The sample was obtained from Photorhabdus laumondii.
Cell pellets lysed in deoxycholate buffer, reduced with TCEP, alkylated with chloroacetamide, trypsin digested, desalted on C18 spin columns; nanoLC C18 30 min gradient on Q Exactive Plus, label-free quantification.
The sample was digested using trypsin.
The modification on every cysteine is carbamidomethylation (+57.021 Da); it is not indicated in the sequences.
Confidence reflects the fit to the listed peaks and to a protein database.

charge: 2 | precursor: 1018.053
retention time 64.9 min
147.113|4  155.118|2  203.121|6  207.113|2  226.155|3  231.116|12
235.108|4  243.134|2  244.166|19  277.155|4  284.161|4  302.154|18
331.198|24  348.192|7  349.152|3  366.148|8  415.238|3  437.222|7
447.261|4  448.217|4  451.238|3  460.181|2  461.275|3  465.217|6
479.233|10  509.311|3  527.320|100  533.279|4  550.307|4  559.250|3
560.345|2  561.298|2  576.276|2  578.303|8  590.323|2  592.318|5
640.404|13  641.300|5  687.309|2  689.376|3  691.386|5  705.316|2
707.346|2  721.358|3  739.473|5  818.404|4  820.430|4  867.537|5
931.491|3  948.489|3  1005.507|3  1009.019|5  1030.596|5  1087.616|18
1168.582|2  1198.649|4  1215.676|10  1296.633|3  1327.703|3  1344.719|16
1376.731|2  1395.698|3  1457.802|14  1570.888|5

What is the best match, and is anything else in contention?
VMAYLLEQGYQVIPVSPK
Est. probability: 99%
Could also be: nothing close

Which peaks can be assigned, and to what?
- y1+ +K, 147.11
- y2+ +P, 244.17
- y3+ +S, 331.20
- y5+ +PV, 527.32
- y6+ +I, 640.40
- y7+ +V, 739.47
- y8+ +Q, 867.54
- y9+ +Y, 1030.60
- y10+ +G, 1087.62
- y11+ +Q, 1215.68
- y12+ +E, 1344.72
- y13+ +L, 1457.80
- y14+ +L, 1570.89
- b2+ +VM, 231.12
- b3+ +A, 302.15
- b4+ +Y, 465.22
- b5+ +L, 578.30
- b6+ +L, 691.39
- b7+ +E, 820.43
- b8+ +Q, 948.49
- b9+ +G, 1005.51
- b10+ +Y, 1168.58
- b11+ +Q, 1296.63
- b12+ +V, 1395.70
- y2-H2O+, 226.16
- y5-H2O+, 509.31
- y11-NH3+, 1198.65
- y12-NH3+, 1327.70
- a2+, 203.12
- a4+, 437.22
- a5+, 550.31
- int AY-CO, 207.11
- int AY, 235.11
- int LE, 243.13
- int YL, 277.16
- int PVS, 284.16
- int AYL, 348.19
- int QGY, 349.15
- int MAY, 366.15
- int GYQV, 448.22
- int AYLL, 461.28
- int MAYL, 479.23

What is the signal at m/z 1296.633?
m/z 1296.633 is due to b11+, that is, the first 11 residues (VMAYLLEQGYQ), charge 1+.

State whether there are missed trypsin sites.
Count: 0.